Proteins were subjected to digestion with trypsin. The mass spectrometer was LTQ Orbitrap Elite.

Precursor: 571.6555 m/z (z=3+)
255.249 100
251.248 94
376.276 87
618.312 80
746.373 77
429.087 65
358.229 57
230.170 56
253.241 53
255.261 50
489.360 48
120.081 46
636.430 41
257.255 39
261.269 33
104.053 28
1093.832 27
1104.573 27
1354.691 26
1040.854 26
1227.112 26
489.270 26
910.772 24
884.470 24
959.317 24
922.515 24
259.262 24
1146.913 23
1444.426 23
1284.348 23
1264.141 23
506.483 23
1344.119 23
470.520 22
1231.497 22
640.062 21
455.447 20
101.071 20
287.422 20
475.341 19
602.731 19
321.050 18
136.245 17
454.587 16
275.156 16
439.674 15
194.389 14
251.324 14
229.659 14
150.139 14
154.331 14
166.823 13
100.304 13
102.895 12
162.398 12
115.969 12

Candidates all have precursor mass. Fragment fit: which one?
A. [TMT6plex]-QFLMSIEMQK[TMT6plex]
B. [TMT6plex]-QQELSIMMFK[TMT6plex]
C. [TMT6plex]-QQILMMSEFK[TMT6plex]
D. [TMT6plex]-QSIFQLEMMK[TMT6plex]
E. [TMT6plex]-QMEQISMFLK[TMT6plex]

E fits best. The counts of b and y ions that match are 2 for A, 2 for B, 2 for C, 2 for D and 7 for E.

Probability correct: 0.99
Labelled peaks: 101.071: immonium Q, 104.053: immonium M, 120.081: immonium F, 230.170: whole tag, 358.229: b1+, 376.276: y1+, 489.270: b2+, 489.360: y2+, 618.312: b3+, 636.430: y3+, 746.373: b4+